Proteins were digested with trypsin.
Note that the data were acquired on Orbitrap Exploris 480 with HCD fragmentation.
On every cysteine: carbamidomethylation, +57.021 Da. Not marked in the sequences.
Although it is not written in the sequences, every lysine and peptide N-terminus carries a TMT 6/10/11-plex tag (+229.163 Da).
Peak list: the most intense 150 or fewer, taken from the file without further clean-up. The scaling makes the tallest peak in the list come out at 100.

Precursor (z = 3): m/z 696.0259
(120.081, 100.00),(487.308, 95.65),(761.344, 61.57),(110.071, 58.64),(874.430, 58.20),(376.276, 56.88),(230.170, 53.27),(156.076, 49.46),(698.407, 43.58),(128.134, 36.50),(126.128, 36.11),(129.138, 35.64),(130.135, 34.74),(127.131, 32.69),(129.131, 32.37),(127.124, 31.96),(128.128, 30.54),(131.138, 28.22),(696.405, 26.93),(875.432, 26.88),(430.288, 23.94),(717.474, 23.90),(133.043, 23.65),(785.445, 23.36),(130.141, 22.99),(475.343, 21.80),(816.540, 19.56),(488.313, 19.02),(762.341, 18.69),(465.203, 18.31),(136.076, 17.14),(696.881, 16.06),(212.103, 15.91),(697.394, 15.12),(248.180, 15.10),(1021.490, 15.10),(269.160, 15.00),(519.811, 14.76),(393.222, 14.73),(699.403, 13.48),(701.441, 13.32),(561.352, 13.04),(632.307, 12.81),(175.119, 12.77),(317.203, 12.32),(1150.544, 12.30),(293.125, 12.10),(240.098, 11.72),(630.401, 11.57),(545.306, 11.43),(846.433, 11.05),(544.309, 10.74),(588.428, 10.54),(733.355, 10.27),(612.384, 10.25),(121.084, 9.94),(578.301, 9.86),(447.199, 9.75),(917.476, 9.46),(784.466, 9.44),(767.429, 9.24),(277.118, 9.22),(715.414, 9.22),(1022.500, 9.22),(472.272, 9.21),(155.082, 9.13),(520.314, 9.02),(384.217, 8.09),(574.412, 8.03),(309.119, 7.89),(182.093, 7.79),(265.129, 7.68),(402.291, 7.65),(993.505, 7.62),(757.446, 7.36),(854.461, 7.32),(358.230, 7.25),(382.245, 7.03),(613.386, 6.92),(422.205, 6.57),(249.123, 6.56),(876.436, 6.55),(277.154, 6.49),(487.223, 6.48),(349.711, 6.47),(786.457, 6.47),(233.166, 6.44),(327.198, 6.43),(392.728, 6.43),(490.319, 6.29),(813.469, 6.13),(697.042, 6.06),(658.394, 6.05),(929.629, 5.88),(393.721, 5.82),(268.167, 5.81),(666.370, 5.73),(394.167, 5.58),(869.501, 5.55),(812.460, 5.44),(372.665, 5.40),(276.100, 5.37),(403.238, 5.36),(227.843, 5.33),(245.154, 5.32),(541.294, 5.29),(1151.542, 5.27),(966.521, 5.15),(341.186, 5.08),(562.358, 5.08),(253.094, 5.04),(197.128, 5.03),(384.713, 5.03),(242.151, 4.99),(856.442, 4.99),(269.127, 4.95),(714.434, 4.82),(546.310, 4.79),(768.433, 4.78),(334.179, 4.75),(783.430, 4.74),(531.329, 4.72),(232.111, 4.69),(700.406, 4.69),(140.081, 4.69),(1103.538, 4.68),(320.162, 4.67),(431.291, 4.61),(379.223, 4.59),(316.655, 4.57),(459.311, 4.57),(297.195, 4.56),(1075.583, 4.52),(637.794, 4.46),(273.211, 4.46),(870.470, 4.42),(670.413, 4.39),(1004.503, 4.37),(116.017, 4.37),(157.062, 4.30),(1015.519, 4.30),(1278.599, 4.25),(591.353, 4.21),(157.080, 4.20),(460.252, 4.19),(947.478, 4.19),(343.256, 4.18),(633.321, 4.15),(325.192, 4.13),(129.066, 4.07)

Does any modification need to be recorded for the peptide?
No reportable modification.

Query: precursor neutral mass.
It is 2085.056 Da, since (m/z − 1.00728) × 3 gives that value.

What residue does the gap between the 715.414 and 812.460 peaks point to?
Observed difference: 97.046. Matching residue: proline (P). Residue mass: 97.053.

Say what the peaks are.
b3	487.308
imm. H	110.071
intact tag	230.170
y1	156.076
b5	698.407
tag reporter	128.134
tag reporter	126.128
tag reporter	129.138
tag reporter	130.135
tag reporter	127.131
tag reporter	129.131
tag reporter	127.124
tag reporter	128.128
tag reporter	131.138
b2	430.288
imm. C(cam)	133.043
b6	785.445
tag reporter	130.141
b3 M+1	488.313
imm. Y	136.076
int(GPG)	212.103
y2	269.160
b1	317.203
y4	545.306
b6-H2O	767.429
y6	715.414
a2	402.291
a6	757.446
y3	382.245
y5	658.394
int(LGP)	268.167
y8	869.501
y7	812.460
y9-NH3	966.521
int(GPN)	269.127
y4 M+1	546.310
b6-H2O M+1	768.433
int(GLY)	334.179
b9	1103.538
b2 M+1	431.291
a3	459.311
a5	670.413
y1 M+1	157.080

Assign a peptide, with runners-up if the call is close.
SLGPNSCSANGPGLYLIH
Confidence in the match: 99%

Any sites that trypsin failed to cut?
None.

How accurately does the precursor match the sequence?
The mass error is +2.0 ppm, as the calculated m/z is 696.0245.